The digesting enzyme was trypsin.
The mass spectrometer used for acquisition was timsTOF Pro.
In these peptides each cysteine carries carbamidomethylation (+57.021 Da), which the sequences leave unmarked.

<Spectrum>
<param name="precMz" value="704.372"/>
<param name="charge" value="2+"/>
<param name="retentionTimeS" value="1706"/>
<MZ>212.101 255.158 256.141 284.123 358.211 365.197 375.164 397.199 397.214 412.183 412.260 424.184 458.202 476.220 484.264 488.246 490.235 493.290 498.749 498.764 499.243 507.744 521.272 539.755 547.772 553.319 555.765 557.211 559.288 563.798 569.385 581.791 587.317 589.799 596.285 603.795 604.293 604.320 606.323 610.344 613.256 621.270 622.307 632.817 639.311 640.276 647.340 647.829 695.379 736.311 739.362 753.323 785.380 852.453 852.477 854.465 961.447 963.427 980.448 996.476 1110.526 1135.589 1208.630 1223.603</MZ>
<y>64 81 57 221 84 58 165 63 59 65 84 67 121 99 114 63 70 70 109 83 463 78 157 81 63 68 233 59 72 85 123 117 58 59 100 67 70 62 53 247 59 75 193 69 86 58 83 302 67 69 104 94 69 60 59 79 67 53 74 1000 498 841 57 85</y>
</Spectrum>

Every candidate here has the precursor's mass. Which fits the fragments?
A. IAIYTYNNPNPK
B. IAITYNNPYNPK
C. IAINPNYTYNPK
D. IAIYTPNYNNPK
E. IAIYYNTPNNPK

Chosen: C (IAINPNYTYNPK).

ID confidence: 99%
Ion assignments: 358.211 y3, 375.164 internal-PNY, 412.260 b4, 490.235 y8-NH3^2, 498.749 y8^2, 521.272 y4, 555.765 y9^2, 603.795 y10-NH3^2, 604.293 y10-NH3^2+i, 604.320 y5-H2O, 606.323 b6-NH3, 622.307 y5, 639.311 y11-NH3^2, 647.829 y11^2, 753.323 internal-PNYTYN, 785.380 y6, 996.476 y8, 1110.526 y9, 1223.603 y10